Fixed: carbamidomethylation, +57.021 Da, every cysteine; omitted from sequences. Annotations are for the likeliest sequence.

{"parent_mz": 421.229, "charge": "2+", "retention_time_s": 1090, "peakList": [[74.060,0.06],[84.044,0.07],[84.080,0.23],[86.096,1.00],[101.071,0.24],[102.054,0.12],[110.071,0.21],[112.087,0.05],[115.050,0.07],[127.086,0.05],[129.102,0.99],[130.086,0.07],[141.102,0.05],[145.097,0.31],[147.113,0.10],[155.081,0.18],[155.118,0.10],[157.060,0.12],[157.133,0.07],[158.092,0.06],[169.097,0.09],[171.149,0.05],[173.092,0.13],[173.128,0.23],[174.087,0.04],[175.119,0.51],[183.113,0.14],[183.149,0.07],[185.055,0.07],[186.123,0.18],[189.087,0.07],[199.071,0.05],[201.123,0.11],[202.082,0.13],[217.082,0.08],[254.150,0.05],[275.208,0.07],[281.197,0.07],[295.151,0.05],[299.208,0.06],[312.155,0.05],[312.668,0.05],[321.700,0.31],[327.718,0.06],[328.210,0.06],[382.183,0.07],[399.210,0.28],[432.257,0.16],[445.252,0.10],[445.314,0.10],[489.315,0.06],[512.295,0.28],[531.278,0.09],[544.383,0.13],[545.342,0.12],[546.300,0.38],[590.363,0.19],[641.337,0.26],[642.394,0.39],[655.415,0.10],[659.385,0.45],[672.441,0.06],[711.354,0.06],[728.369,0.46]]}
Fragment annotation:
  175.12 y1
  399.21 y3
  512.30 y4
  641.34 y5
  728.37 y6
  201.12 b2
  158.09 y1-NH3
  295.15 y2-NH3
  382.18 y3-NH3
  183.11 b2-H2O
  312.16 b3-H2O
  173.13 a2
  84.04 imm. E-H2O
  86.10 imm. L/I
  102.05 imm. E
  110.07 imm. H
  112.09 imm. R-NH3
Best candidate: LSEISHR, 99%
PTMs: none | Elemental formula: C35H60N12O12 | Cleavages seen: 5 of 6 | Cleavage: one end was not made by the enzyme | Residues the ladder does not order: S5-H6

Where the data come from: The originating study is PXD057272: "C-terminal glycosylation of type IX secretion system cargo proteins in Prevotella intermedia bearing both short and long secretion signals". The sample is from Prevotella intermedia ATCC 25611 = DSM 20706. The sample: strain: ATCC 25611; medium: brain-heart infusion and tryptic soy broth with hemin, vitamin K and cysteine; time: 24 h growth. Cleaved with trypsin. What were the spectra measured on? Orbitrap Fusion Lumos.